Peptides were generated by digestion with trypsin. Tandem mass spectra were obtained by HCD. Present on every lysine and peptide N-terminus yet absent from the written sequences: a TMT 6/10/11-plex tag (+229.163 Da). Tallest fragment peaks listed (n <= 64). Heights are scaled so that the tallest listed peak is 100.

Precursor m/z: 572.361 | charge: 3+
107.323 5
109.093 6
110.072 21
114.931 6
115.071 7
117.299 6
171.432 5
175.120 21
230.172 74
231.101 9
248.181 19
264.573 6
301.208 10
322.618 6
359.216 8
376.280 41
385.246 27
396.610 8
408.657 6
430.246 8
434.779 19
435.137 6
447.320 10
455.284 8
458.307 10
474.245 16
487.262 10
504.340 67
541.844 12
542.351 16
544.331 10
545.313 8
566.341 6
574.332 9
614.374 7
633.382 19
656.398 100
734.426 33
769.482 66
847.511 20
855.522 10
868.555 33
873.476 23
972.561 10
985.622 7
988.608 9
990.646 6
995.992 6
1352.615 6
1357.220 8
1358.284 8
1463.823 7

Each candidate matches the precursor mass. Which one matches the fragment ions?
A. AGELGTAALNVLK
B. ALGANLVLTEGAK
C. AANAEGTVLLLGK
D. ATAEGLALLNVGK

Answer B: ALGANLVLTEGAK. How many b and y ions match? 3 for A, 11 for B, 2 for C and 2 for D.

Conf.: 0.99
Peak identities: 656.398 = b5 | 230.172 = intact tag | 504.340 = y3 | 769.482 = b6 | 376.280 = y1 | 734.426 = y5 | 868.555 = b7 | 847.511 = y6 | 633.382 = y4 | 542.351 = b4 | 301.208 = b1 | 447.320 = y2 | 231.101 = int(TE) | 614.374 = y10-NH3++